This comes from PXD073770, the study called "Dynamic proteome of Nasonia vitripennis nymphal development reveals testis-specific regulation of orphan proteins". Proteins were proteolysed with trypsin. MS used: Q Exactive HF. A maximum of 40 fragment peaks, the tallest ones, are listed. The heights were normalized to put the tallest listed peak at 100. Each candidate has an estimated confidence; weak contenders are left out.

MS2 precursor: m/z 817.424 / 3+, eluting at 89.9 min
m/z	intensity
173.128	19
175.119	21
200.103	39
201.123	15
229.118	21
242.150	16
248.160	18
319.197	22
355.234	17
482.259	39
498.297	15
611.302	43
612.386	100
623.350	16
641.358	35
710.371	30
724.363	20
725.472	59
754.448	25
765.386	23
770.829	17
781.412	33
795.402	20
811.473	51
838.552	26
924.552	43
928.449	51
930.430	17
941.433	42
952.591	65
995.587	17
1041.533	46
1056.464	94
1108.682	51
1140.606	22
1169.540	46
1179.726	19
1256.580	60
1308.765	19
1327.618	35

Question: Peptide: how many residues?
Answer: Its length is 24 residues.

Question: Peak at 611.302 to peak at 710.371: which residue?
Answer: The gap comes to 99.069. The residue that fits is valine (V), residue mass 99.068.

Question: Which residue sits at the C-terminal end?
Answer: Lysine (K)

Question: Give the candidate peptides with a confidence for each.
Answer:
* IGIASQALGIAQASLDC[Carbamidomethyl]AVEYATK (confident, 98%)

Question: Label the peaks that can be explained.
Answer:
1056.464,y9+
1256.580,y11+
811.473,b9+
1169.540,y10+
611.302,y5+
924.552,b10+
941.433,y8+
482.259,y4+
200.103,int. QA
1327.618,y12+
641.358,b7+
781.412,y7+
710.371,y6+
754.448,b8+
319.197,y3+
229.118,int. LD
173.128,int. SL-CO
248.160,y2+
995.587,b11+
355.234,b4+
242.150,int. GIA
623.350,b7-H2O+
201.123,int. SL
Likely co-fragmented peptide: IHGAGTIDYLVEAGVNILPNLLR (3+, m/z 816.79): y1+ 175.119, y5+ 612.386, b8+ 765.386, y7+ 838.552, b9+ 928.449, y8+ 952.591, b10+ 1041.533, y10+ 1108.682, b11+ 1140.606, y11+ 1179.726, y12+ 1308.765